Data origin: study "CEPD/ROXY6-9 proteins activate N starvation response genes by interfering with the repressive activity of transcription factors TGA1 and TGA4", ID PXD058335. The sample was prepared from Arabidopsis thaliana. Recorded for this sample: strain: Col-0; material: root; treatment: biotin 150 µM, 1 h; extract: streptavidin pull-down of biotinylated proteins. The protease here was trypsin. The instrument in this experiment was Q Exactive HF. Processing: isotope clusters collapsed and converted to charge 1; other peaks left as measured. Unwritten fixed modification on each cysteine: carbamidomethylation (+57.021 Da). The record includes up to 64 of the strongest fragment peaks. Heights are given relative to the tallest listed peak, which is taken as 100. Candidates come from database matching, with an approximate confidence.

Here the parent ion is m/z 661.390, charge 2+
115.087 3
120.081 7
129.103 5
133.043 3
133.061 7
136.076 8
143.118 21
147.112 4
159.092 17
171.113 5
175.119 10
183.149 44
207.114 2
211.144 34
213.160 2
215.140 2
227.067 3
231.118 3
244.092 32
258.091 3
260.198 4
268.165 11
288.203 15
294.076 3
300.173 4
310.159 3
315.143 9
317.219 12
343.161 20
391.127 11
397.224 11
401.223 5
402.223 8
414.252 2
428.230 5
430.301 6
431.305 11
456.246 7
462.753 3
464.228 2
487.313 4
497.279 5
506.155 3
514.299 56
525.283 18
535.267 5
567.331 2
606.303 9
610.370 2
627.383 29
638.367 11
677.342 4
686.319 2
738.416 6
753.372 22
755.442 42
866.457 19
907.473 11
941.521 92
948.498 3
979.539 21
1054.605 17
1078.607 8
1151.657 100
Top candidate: GIPLWQIPEIR
Estimated confidence: 0.45
Other candidates: GIPLWQIPELR (confidence 0.45)
I/L variants: identical fragment masses.
Neutral mass: 1320.765 Da
Matched peaks under the best match: 175.119 y(1) | 288.203 y(2) | 514.299 y(4) | 627.383 y(5) | 755.442 y(6) | 941.521 y(7) | 1054.605 y(8) | 1151.657 y(9) | 171.113 b(2) | 268.165 b(3) | 567.331 b(5) | 738.416 y(6)-NH3 | 462.753 y(7)-NH3++ | 143.118 a(2) | 183.149 IP-CO internal | 211.144 IP internal | 300.173 LW internal | 315.143 WQ internal | 397.224 PLW internal | 428.230 LWQ internal | 525.283 PLWQ internal | 638.367 PLWQI internal | 159.092 Imm-W